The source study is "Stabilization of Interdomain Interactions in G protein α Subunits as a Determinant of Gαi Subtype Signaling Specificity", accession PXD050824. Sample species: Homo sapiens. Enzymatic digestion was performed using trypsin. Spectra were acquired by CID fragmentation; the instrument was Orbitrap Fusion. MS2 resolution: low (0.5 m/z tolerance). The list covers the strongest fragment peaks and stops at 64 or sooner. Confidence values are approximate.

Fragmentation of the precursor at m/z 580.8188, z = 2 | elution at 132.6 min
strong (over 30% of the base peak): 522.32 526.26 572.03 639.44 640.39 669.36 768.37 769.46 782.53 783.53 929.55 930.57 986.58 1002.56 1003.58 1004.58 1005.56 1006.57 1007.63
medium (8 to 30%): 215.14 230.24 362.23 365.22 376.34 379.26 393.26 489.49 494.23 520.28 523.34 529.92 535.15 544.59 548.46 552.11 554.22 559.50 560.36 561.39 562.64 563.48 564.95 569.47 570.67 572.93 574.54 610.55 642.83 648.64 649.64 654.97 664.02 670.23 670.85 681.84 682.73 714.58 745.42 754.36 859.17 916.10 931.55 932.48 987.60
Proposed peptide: (tmt)-YEFLFGR
Conf.: 99%
Not ruled out: -
Modified residues: a TMT 6/10/11-plex tag on the N-terminus
Error: +0.1 ppm
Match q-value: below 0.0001
Protein: PH and SEC7 domain-containing protein 3 (PSD3, Q9NYI0)
Taxon: Homo sapiens
Neutral mass: 1159.623 Da
Annotated peaks:
ion	m/z
y3	379.26
y5	639.44
y6	768.37
b1	393.26
b2	522.32
b3	669.36
b4	782.53
b5	929.55
b6	986.58
y2-NH3	215.14
y3-NH3	362.23
a1	365.22
a2	494.23
prec-H2O++	572.03
b2 13C	523.34
y5 13C	640.39
b3 13C	670.23
y6 13C	769.46
b4 13C	783.53
b5 13C	930.57
b6 13C	987.60